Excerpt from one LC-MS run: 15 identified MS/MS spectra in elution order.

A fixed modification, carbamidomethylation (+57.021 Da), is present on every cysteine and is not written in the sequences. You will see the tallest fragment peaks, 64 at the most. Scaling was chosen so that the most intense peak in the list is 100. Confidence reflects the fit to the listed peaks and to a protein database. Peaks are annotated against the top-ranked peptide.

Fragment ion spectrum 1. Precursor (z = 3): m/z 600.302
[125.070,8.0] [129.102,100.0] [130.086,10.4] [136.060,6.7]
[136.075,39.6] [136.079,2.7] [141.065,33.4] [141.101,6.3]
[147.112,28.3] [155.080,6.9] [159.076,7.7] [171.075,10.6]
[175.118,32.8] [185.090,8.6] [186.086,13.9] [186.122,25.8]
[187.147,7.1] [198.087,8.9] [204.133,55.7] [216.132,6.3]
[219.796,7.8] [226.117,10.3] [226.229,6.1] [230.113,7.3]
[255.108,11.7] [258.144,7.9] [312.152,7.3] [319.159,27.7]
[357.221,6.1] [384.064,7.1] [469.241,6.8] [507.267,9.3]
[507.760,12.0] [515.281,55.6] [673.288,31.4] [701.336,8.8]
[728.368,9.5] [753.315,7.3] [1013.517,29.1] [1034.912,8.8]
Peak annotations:
147.112,y1 +K
204.133,y2 +G
319.159,y3 +D
515.281,y5 +PV
258.144,y5^2
701.336,y7 +AD
1013.517,y10 +PSK
507.267,y10^2
728.368,y14^2
186.086,b3 +GGA
129.102,y1-H2O
130.086,y1-NH3
186.122,y2-H2O
230.113,int AGT
312.152,int DPV
Candidate: GGAGTNVQTPSKADPVDGK, 0.90
Source protein: Uncharacterized protein (PHATRDRAFT_49647, B7GBB7)

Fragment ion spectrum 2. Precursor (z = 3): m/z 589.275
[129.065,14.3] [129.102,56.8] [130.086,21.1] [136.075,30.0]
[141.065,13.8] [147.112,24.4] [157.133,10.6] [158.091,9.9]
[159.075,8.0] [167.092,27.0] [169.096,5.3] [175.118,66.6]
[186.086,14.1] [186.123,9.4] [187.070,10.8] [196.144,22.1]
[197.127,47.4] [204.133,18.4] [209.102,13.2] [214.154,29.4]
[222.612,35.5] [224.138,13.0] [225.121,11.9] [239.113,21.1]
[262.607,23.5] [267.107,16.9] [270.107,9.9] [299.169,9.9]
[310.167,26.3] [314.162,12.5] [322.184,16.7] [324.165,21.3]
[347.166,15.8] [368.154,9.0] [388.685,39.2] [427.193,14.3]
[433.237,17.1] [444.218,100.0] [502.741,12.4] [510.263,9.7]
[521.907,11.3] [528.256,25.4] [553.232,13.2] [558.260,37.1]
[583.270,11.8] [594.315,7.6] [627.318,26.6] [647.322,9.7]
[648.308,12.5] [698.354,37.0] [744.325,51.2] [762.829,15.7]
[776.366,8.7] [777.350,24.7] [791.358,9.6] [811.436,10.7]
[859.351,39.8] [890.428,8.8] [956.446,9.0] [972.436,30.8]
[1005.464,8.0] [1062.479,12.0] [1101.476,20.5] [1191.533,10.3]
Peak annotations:
175.118,y1 +R
347.166,y3 +GD
444.218,y4 +P
222.612,y4^2
558.260,y5 +N
744.325,y7 +GE
859.351,y8 +D
972.436,y9 +L
1101.476,y10 +E
762.829,y14^2
299.169,b3 +QLG
158.091,y1-NH3
427.193,y4-NH3
224.138,b2-H2O
225.121,b2-NH3
510.263,b5-H2O
647.322,b6-H2O
648.308,b6-NH3
324.165,b6-H2O^2
776.366,b7-H2O
777.350,b7-NH3
388.685,b7-H2O^2
890.428,b8-NH3
1005.464,b9-NH3
502.741,b9-H2O^2
1062.479,b10-NH3
1191.533,b11-NH3
214.154,a2
583.270,precursor-H2O^3
159.075,int GE-CO
186.086,int GQ
187.070,int GE
239.113,int TH
267.107,int HE
270.107,int PGD
368.154,int THE
Candidate: QLGQTHELDGENPGDR, 0.99
Source protein: Uncharacterized protein (PHATRDRAFT_46243, B7G0K2)

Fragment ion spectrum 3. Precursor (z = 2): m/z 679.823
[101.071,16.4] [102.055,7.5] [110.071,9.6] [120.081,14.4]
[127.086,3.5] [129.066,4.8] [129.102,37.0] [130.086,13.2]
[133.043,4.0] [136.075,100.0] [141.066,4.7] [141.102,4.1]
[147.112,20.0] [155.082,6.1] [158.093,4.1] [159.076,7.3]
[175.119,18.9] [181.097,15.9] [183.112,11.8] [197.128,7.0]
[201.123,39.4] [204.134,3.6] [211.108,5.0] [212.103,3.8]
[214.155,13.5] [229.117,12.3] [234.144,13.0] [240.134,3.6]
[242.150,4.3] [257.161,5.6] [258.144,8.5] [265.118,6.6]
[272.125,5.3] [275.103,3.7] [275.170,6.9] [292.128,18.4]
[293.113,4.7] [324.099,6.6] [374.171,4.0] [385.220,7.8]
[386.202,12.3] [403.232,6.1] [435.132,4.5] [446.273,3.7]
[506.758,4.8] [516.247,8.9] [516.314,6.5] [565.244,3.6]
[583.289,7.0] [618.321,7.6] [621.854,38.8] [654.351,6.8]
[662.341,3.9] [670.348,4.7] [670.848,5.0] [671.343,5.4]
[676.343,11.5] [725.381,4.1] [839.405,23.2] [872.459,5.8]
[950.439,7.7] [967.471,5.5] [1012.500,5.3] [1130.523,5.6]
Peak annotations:
147.112,y1 +K
275.170,y2 +Q
403.232,y3 +Q
516.314,y4 +I
676.343,y5 +C
839.405,y6 +Y
967.471,y7 +Q
1130.523,y8 +Y
229.117,b2 +EV
129.102,y1-H2O
130.086,y1-NH3
257.161,y2-H2O
258.144,y2-NH3
385.220,y3-H2O
386.202,y3-NH3
950.439,y7-NH3
211.108,b2-H2O
374.171,b3-H2O
102.055,a1
201.123,a2
214.155,int IQ-CO
242.150,int IQ
292.128,int YQ
324.099,int YC
565.244,int QYCI
101.071,imm. Q
133.043,imm. C(cam)
136.075,imm. Y
Candidate: EVYQYCIQQK, 0.99
Source protein: G10 protein (PTTT1_LOCUS11882, A0A8J9S2N7)

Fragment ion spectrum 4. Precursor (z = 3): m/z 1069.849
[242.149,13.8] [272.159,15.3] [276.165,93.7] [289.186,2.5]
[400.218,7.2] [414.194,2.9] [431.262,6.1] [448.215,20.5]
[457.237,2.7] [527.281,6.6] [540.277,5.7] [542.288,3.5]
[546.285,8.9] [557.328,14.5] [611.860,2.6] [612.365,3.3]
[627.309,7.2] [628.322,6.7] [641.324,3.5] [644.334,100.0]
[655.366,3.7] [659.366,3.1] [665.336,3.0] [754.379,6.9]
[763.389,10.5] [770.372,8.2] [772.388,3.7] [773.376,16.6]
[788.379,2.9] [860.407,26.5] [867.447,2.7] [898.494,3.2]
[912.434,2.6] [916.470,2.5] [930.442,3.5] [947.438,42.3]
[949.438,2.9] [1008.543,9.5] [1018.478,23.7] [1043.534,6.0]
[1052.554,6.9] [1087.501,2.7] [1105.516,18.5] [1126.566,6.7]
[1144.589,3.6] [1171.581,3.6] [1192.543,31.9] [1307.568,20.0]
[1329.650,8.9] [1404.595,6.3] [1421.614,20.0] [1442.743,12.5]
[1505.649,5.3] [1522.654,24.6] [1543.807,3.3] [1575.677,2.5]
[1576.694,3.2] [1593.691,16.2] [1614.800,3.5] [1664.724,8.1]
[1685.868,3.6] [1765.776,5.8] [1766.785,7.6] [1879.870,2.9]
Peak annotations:
276.165,y2 +TR
448.215,y4 +GD
644.334,y6 +PV
773.376,y7 +E
860.407,y8 +S
947.438,y9 +S
1018.478,y10 +A
1105.516,y11 +S
1192.543,y12 +S
1307.568,y13 +D
1421.614,y14 +N
1522.654,y15 +T
1593.691,y16 +A
1664.724,y17 +A
1765.776,y18 +T
272.159,b3 +SAL
400.218,b4 +Q
457.237,b5 +G
788.379,b8 +TTE
916.470,b9 +K
1171.581,b12 +PTG
1329.650,b14 +SA
665.336,b14^2
1442.743,b15 +I
1543.807,b16 +T
772.388,b16^2
1685.868,b18 +AA
627.309,y6-NH3
1087.501,y11-H2O
1404.595,y14-NH3
1505.649,y15-NH3
1575.677,y16-H2O
540.277,b6-H2O
641.324,b7-H2O
770.372,b8-H2O
763.389,b16-H2O^2
242.149,int LQ
414.194,int PTGSA
527.281,int PTGSAI
1576.694,y16-H2O M+1
1766.785,y18 M+1
Candidate: SALQGTTEKPTGSAITAATNDSSASSEPVGDTR, 0.99
Source protein: TATA-binding protein interacting (TIP20) domain-containing protein (PHATRDRAFT_46608, B7G1U8)

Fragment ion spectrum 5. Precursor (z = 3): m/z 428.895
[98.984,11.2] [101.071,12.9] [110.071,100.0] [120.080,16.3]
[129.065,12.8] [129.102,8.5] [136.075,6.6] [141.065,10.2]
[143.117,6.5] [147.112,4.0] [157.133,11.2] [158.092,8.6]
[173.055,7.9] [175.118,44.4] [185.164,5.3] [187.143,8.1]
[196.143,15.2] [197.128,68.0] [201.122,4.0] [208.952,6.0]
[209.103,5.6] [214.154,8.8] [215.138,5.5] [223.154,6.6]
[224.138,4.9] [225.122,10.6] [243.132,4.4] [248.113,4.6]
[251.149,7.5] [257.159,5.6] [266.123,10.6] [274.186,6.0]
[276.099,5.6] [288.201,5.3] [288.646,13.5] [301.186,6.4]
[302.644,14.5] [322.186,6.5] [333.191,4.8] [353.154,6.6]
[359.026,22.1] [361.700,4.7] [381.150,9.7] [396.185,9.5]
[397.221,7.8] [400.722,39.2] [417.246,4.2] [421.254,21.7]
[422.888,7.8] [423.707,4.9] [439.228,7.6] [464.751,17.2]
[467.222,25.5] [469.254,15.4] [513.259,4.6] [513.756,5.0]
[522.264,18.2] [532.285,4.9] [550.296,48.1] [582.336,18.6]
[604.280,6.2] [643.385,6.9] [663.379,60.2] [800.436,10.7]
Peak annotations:
175.118,y1 +R
274.186,y2 +V
421.254,y3 +F
550.296,y4 +E
663.379,y5 +L
800.436,y6 +H
400.722,y6^2
464.751,y8^2 +GA
522.264,y9^2 +D
158.092,y1-NH3
257.159,y2-NH3
532.285,y4-H2O
513.259,y9-H2O^2
513.756,y9-NH3^2
224.138,b2-H2O
225.122,b2-NH3
396.185,b4-H2O
467.222,b5-H2O
604.280,b6-H2O
302.644,b6-H2O^2
423.707,b8-H2O^2
101.071,a1
214.154,a2
422.888,precursor-H2O^3
129.065,int GA
173.055,int DG
209.103,int AH
215.138,int LE-CO
223.154,int HL-CO
243.132,int LE
251.149,int HL
266.123,int GAH
322.186,int AHL
381.150,int DGAH
110.071,imm. H
120.080,imm. F
Candidate: QLDGAHLEFVR, 0.99
Source protein: Phospho-2-dehydro-3-deoxyheptonate aldolase (AroA, B7FRJ9)

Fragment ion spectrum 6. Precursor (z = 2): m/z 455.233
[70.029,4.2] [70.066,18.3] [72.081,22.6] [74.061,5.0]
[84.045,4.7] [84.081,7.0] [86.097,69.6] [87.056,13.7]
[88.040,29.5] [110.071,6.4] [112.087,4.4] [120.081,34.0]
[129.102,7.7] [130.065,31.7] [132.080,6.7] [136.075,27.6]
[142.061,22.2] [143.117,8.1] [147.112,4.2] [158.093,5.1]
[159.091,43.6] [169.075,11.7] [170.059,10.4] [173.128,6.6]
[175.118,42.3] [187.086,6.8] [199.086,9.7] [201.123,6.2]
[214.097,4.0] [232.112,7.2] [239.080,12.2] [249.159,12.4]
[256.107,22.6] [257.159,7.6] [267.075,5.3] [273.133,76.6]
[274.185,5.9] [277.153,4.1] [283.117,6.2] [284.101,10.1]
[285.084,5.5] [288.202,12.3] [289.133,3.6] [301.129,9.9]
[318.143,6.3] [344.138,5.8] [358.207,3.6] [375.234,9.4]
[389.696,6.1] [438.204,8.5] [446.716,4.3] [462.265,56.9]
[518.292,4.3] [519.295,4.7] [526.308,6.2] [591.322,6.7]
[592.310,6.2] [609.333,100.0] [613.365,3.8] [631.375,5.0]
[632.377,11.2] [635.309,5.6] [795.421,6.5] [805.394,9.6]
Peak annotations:
175.118,y1 +R
274.185,y2 +V
375.234,y3 +T
462.265,y4 +S
609.333,y5 +F
301.129,b2 +NW
158.093,y1-NH3
257.159,y2-NH3
358.207,y3-NH3
591.322,y5-H2O
592.310,y5-NH3
389.696,y6-NH3^2
283.117,b2-H2O
284.101,b2-NH3
87.056,a1
273.133,a2
446.716,precursor-NH3^2
173.128,int TV-CO
201.123,int TV
72.081,imm. V
74.061,imm. T
112.087,imm. R-NH3
120.081,imm. F
159.091,imm. W
Candidate: NWFSTVR, 0.99
Source protein: Helicase ATP-binding domain-containing protein (PTTT1_LOCUS40659, A0A8J9X5G1)

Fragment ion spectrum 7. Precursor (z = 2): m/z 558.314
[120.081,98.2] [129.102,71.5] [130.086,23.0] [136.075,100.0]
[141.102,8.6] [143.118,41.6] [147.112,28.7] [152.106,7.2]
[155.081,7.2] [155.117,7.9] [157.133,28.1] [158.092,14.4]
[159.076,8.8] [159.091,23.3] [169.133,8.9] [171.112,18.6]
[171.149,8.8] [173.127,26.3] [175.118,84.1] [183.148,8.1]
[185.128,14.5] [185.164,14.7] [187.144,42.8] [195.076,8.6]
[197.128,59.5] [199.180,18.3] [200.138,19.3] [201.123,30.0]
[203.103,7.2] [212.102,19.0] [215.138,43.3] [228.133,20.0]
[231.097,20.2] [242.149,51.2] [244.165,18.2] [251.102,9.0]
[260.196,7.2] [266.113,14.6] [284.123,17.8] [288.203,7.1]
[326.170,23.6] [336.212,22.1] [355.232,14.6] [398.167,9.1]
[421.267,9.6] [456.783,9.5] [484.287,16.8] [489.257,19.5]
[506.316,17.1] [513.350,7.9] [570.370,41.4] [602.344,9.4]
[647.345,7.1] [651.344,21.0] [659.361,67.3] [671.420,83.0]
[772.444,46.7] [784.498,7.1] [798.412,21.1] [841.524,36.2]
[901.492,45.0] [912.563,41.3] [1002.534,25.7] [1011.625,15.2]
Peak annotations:
175.118,y1 +R
489.257,y3 +QW
602.344,y4 +L
659.361,y5 +G
772.444,y6 +L
901.492,y7 +E
1002.534,y8 +T
215.138,b2 +LT
158.092,y1-NH3
197.128,b2-H2O
326.170,b3-H2O
187.144,a2
159.091,imm. W
Candidate: LTELGLQWR, 0.99
Source protein: Helicase-associated domain-containing protein (PTTT1_LOCUS10003, A0A8J9SY28)

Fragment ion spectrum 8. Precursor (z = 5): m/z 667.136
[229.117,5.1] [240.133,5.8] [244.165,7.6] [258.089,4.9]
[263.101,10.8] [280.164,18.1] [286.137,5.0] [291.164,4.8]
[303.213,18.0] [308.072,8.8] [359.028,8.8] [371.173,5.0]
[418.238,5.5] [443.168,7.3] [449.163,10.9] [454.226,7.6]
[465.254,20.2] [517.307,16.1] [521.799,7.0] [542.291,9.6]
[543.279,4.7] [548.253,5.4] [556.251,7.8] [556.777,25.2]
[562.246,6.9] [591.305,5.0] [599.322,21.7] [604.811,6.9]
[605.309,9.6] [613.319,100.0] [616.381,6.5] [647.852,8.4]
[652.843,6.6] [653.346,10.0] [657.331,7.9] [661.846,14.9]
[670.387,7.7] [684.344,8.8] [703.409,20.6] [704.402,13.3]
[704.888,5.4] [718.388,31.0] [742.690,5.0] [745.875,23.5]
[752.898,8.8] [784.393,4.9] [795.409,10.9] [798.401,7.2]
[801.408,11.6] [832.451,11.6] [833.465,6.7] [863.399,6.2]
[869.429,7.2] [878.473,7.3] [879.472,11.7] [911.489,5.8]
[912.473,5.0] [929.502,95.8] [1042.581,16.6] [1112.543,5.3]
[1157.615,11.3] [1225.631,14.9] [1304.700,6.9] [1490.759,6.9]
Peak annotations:
303.213,y2 +RK
418.238,y3 +D
517.307,y4 +V
616.381,y5 +V
703.409,y6 +S
832.451,y7 +E
929.502,y8 +P
465.254,y8^2
1042.581,y9 +L
521.799,y9^2
1157.615,y10 +D
652.843,y11^2 +F
1490.759,y13 +GE
745.875,y13^2
795.409,y14^2 +V
542.291,b5
670.387,b6 +K
1112.543,b11
556.777,b11^2
1225.631,b12 +I
613.319,b12^2
661.846,b13^2 +P
718.388,b14^2 +L
798.401,b15^2 +C
911.489,y8-H2O
912.473,y8-NH3
454.226,b4-NH3
604.811,b12-NH3^2
863.399,b16-NH3^2
229.117,int LD
258.089,int PC
263.101,int FD
286.137,int VGE
308.072,int CM[+15.9949]
371.173,int PLC
443.168,int PCGGA
449.163,int GEFD
556.251,int PCGGAI
605.309,b12-NH3^2 M+1
653.346,y11^2 M+1
Candidate: KLDNAKPCGGAIPLCM[+15.9949]VGEFDLPESVVDRK, 0.99
Source protein: FAD-binding domain-containing protein (PTTT1_LOCUS1494, A0A8J9WYH3)

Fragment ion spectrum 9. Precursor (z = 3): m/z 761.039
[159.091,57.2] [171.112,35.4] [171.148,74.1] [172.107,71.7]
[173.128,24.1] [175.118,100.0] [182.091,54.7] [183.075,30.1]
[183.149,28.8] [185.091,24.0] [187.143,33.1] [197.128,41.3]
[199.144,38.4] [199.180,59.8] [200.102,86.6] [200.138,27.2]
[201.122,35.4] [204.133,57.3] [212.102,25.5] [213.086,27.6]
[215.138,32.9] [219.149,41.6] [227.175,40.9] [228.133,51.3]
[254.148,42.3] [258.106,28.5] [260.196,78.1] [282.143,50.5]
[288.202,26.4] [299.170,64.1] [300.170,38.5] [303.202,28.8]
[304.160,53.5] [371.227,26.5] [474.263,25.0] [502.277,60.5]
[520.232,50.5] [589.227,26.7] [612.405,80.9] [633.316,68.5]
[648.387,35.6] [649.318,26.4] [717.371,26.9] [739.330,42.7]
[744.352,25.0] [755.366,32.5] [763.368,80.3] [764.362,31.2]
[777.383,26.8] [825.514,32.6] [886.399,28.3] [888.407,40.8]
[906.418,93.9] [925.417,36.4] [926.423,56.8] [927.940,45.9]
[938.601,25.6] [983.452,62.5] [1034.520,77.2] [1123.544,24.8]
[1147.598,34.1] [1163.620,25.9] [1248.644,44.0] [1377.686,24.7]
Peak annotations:
260.196,y2 +LK
649.318,y5 +MEE
777.383,y6 +Q
906.418,y7 +E
1034.520,y8 +K
1147.598,y9 +L
1248.644,y10 +T
1377.686,y11 +E
927.940,y15^2
200.102,b2 +QA
299.170,b3 +V
371.227,y3-H2O
888.407,y7-H2O
983.452,y16-NH3^2
182.091,b2-H2O
183.075,b2-NH3
282.143,b3-NH3
739.330,b7-H2O
886.399,b8-H2O
744.352,b13-NH3^2
172.107,a2
755.366,precursor-NH3^3
Candidate: QAVQTDNFETLKEQMEELK, 0.99
Source protein: Chaperone protein dnaK (dnaK, A0T0H7)

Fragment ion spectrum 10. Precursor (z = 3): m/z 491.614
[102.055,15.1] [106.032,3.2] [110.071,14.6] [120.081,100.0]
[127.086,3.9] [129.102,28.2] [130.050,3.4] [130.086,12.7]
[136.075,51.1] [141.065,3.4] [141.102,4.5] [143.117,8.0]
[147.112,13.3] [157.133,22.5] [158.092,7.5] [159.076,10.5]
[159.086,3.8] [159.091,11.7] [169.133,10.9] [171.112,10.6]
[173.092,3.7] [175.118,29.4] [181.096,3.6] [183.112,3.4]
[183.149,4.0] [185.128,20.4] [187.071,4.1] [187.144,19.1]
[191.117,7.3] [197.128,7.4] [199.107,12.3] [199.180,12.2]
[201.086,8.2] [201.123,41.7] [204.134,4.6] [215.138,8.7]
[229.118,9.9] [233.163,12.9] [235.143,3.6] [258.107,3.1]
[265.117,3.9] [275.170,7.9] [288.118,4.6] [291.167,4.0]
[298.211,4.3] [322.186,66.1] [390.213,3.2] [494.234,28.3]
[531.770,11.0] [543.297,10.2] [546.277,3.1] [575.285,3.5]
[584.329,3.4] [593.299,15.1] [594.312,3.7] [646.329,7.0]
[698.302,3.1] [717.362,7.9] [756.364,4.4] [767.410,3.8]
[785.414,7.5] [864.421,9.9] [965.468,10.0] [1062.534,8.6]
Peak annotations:
147.112,y1 +K
204.134,y2 +G
291.167,y3 +S
575.285,y5 +FH
646.329,y6 +A
717.362,y7 +A
1062.534,y10 +PTF
531.770,y10^2
185.128,b2 +IA
298.211,b3 +I
129.102,y1-H2O
130.086,y1-NH3
157.133,a2
110.071,imm. H
120.081,imm. F
Candidate: IAILPTFAAFHSGK, 0.99

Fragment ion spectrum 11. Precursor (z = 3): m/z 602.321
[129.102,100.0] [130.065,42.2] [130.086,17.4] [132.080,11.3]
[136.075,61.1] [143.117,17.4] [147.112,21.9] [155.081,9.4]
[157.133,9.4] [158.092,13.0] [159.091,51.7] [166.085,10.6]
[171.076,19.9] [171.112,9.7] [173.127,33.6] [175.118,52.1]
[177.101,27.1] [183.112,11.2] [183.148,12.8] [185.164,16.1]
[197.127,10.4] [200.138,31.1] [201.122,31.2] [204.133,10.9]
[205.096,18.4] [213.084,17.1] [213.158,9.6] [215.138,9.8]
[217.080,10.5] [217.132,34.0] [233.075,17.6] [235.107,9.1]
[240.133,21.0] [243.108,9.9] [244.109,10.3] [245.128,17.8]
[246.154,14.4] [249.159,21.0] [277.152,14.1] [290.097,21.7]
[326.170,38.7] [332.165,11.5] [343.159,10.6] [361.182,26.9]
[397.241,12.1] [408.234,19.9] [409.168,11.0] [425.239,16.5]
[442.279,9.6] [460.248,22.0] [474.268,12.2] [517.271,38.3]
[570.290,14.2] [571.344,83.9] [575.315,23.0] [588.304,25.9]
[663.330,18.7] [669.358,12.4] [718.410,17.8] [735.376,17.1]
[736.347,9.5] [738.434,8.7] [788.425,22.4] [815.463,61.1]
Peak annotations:
147.112,y1 +K
571.344,y5
718.410,y6 +F
815.463,y7 +P
408.234,y7^2
129.102,y1-H2O
130.086,y1-NH3
240.133,b2-H2O
326.170,int PDL
425.239,int PDLV
570.290,int PFPDL
669.358,int PFPDLV
159.091,imm. W
Candidate: EKLGWTSSTPFPDLVK, 0.90
Source protein: GDP-mannose 4,6-dehydratase (PTTT1_LOCUS26943, A0A8J9T515)

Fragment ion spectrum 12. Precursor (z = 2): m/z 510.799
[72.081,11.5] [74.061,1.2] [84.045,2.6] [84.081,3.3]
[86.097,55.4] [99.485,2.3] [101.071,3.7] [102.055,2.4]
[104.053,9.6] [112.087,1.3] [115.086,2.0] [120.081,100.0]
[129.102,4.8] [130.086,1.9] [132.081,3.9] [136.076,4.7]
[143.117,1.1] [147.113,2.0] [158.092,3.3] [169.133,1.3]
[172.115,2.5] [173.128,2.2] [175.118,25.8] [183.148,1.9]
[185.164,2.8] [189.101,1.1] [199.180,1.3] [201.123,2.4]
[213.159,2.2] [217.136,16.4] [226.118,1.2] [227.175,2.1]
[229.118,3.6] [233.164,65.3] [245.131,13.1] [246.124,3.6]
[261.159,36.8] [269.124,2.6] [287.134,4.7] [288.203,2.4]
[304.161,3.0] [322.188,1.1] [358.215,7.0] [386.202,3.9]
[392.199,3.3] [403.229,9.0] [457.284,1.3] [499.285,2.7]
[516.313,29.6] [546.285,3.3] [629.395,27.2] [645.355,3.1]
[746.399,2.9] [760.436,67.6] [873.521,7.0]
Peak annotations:
175.118,y1 +R
304.161,y2 +E
403.229,y3 +V
516.313,y4 +L
629.395,y5 +I
760.436,y6 +M
873.521,y7 +L
261.159,b2 +FL
392.199,b3 +M
158.092,y1-NH3
287.134,y2-NH3
386.202,y3-NH3
499.285,y4-NH3
233.164,a2
185.164,int LV-CO
199.180,int IL-CO
201.123,int VE-CO
213.159,int LV
217.136,int LM-CO
227.175,int IL
229.118,int VE
245.131,int LM
358.215,int LMI
457.284,int MILV
72.081,imm. V
84.045,imm. E-H2O
86.097,imm. L/I
102.055,imm. E
104.053,imm. M
112.087,imm. R-NH3
120.081,imm. F
Candidate: FLMILVER, 0.99
Source protein: ATP synthase subunit delta, chloroplastic (atpD, A0T0F0)

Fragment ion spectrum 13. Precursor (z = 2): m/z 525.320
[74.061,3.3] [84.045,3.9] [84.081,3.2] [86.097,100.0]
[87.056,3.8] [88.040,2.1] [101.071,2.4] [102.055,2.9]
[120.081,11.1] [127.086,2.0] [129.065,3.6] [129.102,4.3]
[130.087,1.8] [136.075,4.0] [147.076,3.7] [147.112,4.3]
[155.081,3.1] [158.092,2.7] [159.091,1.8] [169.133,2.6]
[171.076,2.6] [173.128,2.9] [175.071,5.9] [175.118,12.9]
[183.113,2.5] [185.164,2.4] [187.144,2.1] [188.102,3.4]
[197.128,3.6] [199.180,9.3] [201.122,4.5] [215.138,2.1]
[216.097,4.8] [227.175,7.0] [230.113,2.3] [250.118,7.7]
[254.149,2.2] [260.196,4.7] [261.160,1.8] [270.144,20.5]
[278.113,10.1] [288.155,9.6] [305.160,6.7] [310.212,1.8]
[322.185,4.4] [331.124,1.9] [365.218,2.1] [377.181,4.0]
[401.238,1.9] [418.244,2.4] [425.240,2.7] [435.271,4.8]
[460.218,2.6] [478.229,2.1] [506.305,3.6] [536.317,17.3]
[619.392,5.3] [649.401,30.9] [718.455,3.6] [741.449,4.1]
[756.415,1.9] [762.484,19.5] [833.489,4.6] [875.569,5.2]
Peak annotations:
175.118,y1 +R
322.185,y2 +F
435.271,y3 +L
536.317,y4 +T
649.401,y5 +L
762.484,y6 +L
875.569,y7 +L
175.071,b2 +SS
288.155,b3 +L
401.238,b4 +L
158.092,y1-NH3
305.160,y2-NH3
418.244,y3-NH3
270.144,b3-H2O
147.076,a2
173.128,int SL-CO
183.113,int SL-H2O
187.144,int LT-CO
197.128,int LT-H2O
199.180,int LL-CO
201.122,int SL
215.138,int LT
227.175,int LL
261.160,int LF
74.061,imm. T
86.097,imm. L/I
120.081,imm. F
Candidate: SSLLLTLFR, 0.99
Source protein: Uncharacterized protein (PHATR_18693, B5Y5C9)
Probable co-eluting peptide: NTDVLALFR, 2+, precursor 524.79. Ions: b2 216.097, b3 331.124, y4 506.305, y5 619.392, y6 718.455, y7 833.489

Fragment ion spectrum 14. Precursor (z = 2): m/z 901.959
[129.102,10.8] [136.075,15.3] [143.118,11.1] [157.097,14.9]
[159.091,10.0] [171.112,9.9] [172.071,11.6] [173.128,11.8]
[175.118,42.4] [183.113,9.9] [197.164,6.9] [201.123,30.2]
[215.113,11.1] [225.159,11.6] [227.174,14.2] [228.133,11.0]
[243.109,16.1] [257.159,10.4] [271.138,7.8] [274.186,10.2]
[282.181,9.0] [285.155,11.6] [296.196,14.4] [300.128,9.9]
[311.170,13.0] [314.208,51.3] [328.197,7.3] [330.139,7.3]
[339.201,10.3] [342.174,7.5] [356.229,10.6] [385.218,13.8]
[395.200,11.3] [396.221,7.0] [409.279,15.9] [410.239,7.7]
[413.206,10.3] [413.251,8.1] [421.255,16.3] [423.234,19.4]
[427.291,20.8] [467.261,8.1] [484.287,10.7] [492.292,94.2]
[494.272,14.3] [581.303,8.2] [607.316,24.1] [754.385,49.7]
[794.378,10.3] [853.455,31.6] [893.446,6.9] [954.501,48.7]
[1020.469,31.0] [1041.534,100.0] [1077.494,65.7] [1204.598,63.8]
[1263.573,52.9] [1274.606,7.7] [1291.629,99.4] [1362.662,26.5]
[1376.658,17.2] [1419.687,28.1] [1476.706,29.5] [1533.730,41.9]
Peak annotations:
175.118,y1 +R
274.186,y2 +V
421.255,y3 +F
492.292,y4 +A
607.316,y5 +D
754.385,y6 +F
853.455,y7 +V
954.501,y8 +T
1041.534,y9 +S
1204.598,y10 +Y
1291.629,y11 +S
1362.662,y12 +A
1419.687,y13 +G
1476.706,y14 +G
1533.730,y15 +G
157.097,b2 +VG
257.159,y2-NH3
1274.606,y11-NH3
423.234,b6-H2O
494.272,b7-H2O
581.303,b8-H2O
129.102,a2
893.446,precursor-NH3^2
143.118,int GL-CO
171.112,int GL
172.071,int GGG
173.128,int TV-CO
183.113,int TV-H2O
201.123,int TV
228.133,int GLG
243.109,int GGGA
285.155,int GLGG
136.075,imm. Y
Candidate: VGLGGGASYSTVFDAFVR, 0.99
Source protein: Iron starvation induced protein (ISIP2A, B7FYL2)

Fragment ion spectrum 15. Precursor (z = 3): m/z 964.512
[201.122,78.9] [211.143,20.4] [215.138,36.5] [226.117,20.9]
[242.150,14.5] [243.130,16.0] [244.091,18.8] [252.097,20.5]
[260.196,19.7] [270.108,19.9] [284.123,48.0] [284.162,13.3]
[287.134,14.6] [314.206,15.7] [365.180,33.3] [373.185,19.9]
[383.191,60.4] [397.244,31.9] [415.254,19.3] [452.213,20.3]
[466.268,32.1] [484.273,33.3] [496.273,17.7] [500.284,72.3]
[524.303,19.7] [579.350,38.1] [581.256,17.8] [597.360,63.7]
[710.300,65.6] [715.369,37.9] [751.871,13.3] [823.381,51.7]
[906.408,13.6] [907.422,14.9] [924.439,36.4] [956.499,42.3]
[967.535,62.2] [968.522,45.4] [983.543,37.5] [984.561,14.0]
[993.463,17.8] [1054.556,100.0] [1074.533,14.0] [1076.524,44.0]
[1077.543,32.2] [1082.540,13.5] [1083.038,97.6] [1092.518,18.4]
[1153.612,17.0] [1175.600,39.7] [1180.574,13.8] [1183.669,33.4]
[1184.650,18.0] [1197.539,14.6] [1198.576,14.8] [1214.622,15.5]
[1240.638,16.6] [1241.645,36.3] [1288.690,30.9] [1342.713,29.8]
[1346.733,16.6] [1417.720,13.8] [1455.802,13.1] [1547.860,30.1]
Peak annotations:
260.196,y2 +LK
524.303,y4 +TY
967.535,y8
484.273,y8^2
1054.556,y9 +S
1153.612,y10 +V
1240.638,y11 +S
1082.540,y19^2
201.122,b2 +TV
314.206,b3 +I
415.254,b4 +T
397.244,b4-H2O
597.360,b6-H2O
373.185,int PFQ
452.213,int PPEQ
581.256,int PPEQE
710.300,int PPEQEE
Candidate: TVITSLLPPEQEEITSVSPFQATYLK, 0.90
Source protein: Uncharacterized protein (PHATRDRAFT_40902, B7GCQ7)

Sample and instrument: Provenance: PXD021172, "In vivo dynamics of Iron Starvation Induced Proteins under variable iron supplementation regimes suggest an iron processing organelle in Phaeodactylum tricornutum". The sample is from Phaeodactylum tricornutum. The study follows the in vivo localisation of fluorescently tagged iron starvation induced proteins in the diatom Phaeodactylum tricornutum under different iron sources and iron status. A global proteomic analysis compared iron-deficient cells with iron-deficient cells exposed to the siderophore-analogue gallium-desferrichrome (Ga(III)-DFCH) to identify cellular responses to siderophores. Recorded for this sample: material: cells. Proteins were cut into peptides with trypsin. The peptides were measured on Q Exactive Plus.